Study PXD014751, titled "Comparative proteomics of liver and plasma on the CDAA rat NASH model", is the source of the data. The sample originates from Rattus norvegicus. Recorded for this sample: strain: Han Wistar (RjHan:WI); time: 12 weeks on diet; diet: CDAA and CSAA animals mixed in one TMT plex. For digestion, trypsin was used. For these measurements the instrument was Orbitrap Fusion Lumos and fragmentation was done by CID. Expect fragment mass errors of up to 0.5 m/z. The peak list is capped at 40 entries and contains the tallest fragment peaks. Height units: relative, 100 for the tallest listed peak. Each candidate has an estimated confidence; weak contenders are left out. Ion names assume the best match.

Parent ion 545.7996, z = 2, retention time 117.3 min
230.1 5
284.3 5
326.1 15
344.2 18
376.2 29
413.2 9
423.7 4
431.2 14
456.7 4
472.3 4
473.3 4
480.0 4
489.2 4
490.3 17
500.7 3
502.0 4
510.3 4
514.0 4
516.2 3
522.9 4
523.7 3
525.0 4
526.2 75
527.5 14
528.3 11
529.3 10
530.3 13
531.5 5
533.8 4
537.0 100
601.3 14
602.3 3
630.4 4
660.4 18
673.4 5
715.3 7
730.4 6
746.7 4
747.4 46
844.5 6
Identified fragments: {"490.3": "y4", "601.3": "b3", "344.2": "y3-NH3", "537.0": "prec-H2O(2+)"}
Candidates, best first: {"[+229.1629]-LEEEVSR": "40%", "[+229.1629]-IEEEVSR": "40%"}
The I/L forms fit the peaks equally well.
Precursor neutral mass: 1089.585 Da